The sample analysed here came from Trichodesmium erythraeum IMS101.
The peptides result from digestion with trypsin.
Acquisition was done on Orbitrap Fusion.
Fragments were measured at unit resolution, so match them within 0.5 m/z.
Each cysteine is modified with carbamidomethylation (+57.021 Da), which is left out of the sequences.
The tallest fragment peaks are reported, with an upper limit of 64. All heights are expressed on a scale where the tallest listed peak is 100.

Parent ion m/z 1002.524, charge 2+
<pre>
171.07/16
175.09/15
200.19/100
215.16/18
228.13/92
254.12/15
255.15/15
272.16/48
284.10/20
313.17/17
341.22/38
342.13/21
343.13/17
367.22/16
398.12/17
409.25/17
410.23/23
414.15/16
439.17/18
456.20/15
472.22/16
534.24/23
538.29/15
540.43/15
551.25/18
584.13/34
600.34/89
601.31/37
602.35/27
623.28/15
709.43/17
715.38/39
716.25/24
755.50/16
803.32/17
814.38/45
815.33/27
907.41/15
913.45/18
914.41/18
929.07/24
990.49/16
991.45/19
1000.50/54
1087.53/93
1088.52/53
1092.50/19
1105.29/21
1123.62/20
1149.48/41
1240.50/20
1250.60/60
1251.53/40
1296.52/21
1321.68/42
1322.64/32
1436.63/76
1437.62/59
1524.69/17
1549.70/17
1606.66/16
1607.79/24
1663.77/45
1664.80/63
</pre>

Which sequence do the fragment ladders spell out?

The 2+ precursor at m/z 1002.524 corresponds to a neutral mass of 2003.033 Da.

From a start of water plus a proton (19.018), the y ions read from the C-terminal end:
y1 175.09: +156.07 = R
y2 272.16: +97.07 = P
y4 472.22: +200.06 = perhaps A + E, or L/I + S, or T + V (order unknown)
y5 600.34: +128.12 = K/Q
y6 715.38: +115.04 = D
y7 814.38: +99.00 = V
y8 913.45: +99.07 = V
y9 1000.50: +87.05 = S
y10 1087.53: +87.03 = S
y11 1250.60: +163.07 = Y
y12 1321.68: +71.08 = A
y13 1436.63: +114.95 = D
y14 1549.70: +113.07 = L/I
y15 1606.66: +56.96 = G
y16 1663.77: +57.11 = G
Difference between MH+ and the last y ion: 340.27 = an open gap

The b-ion series, read from the N-terminus, with a start of 1.007 (one proton):
b2 228.13: +227.12 = perhaps A + R, or K/Q + V, or L/I + N (order unknown)
b3 341.22: +113.09 = L/I
b4 398.12: +56.90 = G

Partial sequence: [227.12 Da]LGGLDAYSSVVD(K/Q)[200.06 Da]PR. Each L may be isoleucine.

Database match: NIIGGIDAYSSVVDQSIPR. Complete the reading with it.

227.12 = NI (calculated 227.127)
200.06 = SI (calculated 200.116)
The peptide's calculated mass is 2003.032 Da.

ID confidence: almost certain
Labelled peaks:
175.09: y1
272.16: y2
472.22: y4
600.34: y5
715.38: y6
814.38: y7
913.45: y8
1000.50: y9
1087.53: y10
1250.60: y11
1321.68: y12
1436.63: y13
1549.70: y14
1606.66: y15
1663.77: y16
228.13: b2
341.22: b3
398.12: b4
254.12: y2-H2O
255.15: y2-NH3
367.22: y3-H2O
551.25: b6-NH3
200.19: a2
313.17: a3
601.31: y5+i
716.25: y6+i
815.33: y7+i
1088.52: y10+i
1251.53: y11+i
1322.64: y12+i
1437.62: y13+i